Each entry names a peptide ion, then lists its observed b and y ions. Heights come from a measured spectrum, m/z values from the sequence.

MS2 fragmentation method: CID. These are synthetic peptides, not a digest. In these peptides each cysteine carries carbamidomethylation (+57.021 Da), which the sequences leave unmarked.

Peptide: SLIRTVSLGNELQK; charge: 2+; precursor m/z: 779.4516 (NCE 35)
275.171 7 y2+
314.207 3 b3+
388.255 18 y3+
401.227 2 y7++
435.774 2 b8++
464.285 2 b9++
470.309 15 b4+
494.277 2 y9++
517.298 10 y4+
521.306 4 b10++
544.801 3 y10++
571.356 9 b5+
585.828 39 b11++
622.852 8 y11++
631.341 9 y5+
642.370 19 b12++
670.425 58 b6+
679.394 14 y12++
688.362 47 y6+
706.399 11 b13++
735.936 8 y13++
757.457 65 b7+
801.446 15 y7+
870.541 74 b8+
888.479 39 y8+
927.562 27 b9+
987.547 11 y9+
1041.605 29 b10+
1088.595 20 y10+
1170.648 100 b11+
1244.696 5 y11+
1283.732 96 b12+
1357.780 1 y12+
1411.790 57 b13+

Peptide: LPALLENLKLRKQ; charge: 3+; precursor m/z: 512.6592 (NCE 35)
211.144 8 b2+
282.181 8 b3+
395.265 4 b4+
450.293 8 y7++
544.357 4 y4+
571.356 27 y9++
627.898 31 y10++
663.417 100 y11++
695.451 8 b12++
711.943 54 y12++

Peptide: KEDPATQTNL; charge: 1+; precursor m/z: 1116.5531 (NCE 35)
347.193 1 y3+
373.172 2 b3+
475.251 2 y4+
541.262 4 b5+
576.299 5 y5+
642.309 11 b6+
744.389 100 y7+
770.368 22 b7+
859.416 7 y8+
871.416 19 b8+
985.458 19 b9+

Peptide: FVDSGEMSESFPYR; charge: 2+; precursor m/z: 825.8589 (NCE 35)
247.144 2 b2+
338.182 3 y2+
362.171 10 b3+
435.235 100 y3+
443.209 3 y7++
449.203 5 b4+
506.225 5 b5+
508.729 3 y8++
573.250 4 y9++
582.303 41 y4+
601.761 7 y10++
635.267 18 b6+
645.277 6 y11++
669.336 38 y5+
702.790 15 y12++
752.325 5 y13++
766.308 25 b7+
798.378 43 y6+
853.340 11 b8+
885.410 58 y7+
982.382 18 b9+
1016.451 43 y8+
1069.414 18 b10+
1145.493 16 y9+
1202.515 21 y10+
1216.483 32 b11+
1289.547 14 y11+
1313.535 3 b12+
1404.574 30 y12+
1476.599 7 b13+
1503.642 4 y13+

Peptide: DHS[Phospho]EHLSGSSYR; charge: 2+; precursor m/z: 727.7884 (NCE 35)
253.093 7 b2+
385.196 1 y7++
425.214 1 y3+
472.169 12 b8++
512.246 2 y4+
515.685 2 b9++
549.134 1 b4+
569.268 5 y5+
601.746 7 y10++
656.300 9 y6+
670.275 100 y11++
686.193 2 b5+
769.384 5 y7+
799.277 3 b6+
886.309 2 b7+
906.443 8 y8+
1035.485 14 y9+
1202.484 5 y10+
1280.458 1 b11+